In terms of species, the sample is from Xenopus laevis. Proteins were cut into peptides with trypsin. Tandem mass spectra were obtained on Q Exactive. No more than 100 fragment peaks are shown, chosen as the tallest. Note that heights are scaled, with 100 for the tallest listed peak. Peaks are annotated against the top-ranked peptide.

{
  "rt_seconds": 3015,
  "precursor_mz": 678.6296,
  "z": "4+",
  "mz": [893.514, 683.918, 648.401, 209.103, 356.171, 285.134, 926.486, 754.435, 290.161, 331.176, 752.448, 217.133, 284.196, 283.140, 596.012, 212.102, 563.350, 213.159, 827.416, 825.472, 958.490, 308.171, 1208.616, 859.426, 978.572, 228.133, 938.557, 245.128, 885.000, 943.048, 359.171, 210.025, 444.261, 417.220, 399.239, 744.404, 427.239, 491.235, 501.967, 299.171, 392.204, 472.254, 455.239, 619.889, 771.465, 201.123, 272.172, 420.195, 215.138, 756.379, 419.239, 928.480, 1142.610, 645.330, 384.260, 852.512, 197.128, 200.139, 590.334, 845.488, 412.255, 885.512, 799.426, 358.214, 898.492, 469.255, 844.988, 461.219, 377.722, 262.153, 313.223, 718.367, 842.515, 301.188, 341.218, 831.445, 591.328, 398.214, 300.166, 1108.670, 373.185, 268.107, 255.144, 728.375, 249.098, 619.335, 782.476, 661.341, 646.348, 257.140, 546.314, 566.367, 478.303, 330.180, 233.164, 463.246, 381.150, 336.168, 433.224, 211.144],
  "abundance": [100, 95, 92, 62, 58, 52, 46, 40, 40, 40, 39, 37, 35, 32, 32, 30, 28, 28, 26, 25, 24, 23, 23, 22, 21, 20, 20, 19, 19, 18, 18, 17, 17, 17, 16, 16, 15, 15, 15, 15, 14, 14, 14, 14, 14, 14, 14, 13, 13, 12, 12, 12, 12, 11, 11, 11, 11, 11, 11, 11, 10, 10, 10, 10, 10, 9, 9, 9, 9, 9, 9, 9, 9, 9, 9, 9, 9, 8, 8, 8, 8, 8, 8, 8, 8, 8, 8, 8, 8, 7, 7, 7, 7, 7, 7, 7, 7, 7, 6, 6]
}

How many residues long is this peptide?
The peptide is 26 residues long.

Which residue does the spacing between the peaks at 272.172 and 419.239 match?
The spacing comes out at 147.067. That corresponds to phenylalanine (F), residue mass 147.068.

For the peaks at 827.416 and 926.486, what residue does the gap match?
A residue mass of 99.068, that of valine (V), matches the observed gap of 99.070.

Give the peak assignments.
272.172 y2
419.239 y3
771.465 y6
563.350 y10++
619.889 y11++
648.401 y12++
683.918 y13++
752.448 y14++
501.967 y14+++
844.988 y16++
893.514 y17++
596.012 y17+++
943.048 y18++
978.572 y19++
212.102 b3
359.171 b4
472.254 b5
756.379 b7
827.416 b8
926.486 b9
1208.616 b12
255.144 y2-NH3
754.435 y6-NH3
377.722 y6-NH3++
825.472 y7-NH3
938.557 y8-NH3
1108.670 y10-NH3
885.000 y17-NH3++
728.375 b15-H2O++
331.176 a4
444.261 a5
799.426 a8
898.492 a9
197.128 internal VP
209.103 internal HA
217.133 internal PF-CO
228.133 internal GLG
245.128 internal PF
257.140 internal FH-CO
283.140 internal PGQ
284.196 internal LGI
285.134 internal FH
299.171 internal AGLG
308.171 internal HAV
341.218 internal GLGI
356.171 internal FHA
358.214 internal PFL
420.195 internal PGQH
455.239 internal FHAV
469.255 internal LFHA
491.235 internal PGQHA
845.488 y16++ 13C

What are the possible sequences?
GGPFLFHAVPGQHAGLGIIAPVRFPR
Est. probability: 99%
Close rivals: none found

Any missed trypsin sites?
Uncut after R23; total 1.

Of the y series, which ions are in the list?
y2, y3, y6, y10, y11, y12, y13, y14, y16, y17, y18 and y19.

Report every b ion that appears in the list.
b3, b4, b5, b7, b8, b9 and b12.